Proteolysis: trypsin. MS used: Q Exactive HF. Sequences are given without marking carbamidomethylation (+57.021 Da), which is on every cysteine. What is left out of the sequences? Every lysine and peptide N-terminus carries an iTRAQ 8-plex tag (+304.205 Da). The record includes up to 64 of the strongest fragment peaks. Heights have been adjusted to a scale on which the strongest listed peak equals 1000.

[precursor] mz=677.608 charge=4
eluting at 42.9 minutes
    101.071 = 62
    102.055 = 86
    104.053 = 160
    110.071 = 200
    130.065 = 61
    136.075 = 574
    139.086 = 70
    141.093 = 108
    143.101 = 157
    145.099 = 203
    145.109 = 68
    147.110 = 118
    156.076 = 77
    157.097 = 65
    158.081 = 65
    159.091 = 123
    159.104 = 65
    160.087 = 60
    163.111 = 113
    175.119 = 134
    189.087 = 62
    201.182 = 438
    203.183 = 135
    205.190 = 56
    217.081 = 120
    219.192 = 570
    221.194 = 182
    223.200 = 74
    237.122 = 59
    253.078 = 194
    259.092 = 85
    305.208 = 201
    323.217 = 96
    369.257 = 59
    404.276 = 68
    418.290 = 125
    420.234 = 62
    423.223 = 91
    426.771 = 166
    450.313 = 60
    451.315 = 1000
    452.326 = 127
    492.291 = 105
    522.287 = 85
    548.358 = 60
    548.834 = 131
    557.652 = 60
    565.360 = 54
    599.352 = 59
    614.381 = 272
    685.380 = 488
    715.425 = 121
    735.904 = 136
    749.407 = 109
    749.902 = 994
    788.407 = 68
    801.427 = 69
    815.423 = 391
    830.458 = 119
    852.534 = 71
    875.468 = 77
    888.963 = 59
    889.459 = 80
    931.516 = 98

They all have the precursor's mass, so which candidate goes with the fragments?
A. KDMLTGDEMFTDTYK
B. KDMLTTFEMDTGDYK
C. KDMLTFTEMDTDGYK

A, namely KDMLTGDEMFTDTYK.

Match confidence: 0.99
Ion assignments: 451.315: y1 | 614.381: y2 | 715.425: y3 | 830.458: y4 | 369.257: b1 2+ | 852.534: b2 | 426.771: b2 2+ | 492.291: b3 2+ | 548.834: b4 2+ | 599.352: b5 2+ | 685.380: b7 2+ | 749.902: b8 2+ | 815.423: b9 2+ | 888.963: b10 2+ | 189.087: int(TD-CO) | 217.081: int(TD) | 102.055: imm E | 104.053: imm M | 136.075: imm Y | 889.459: b10 2+ M+1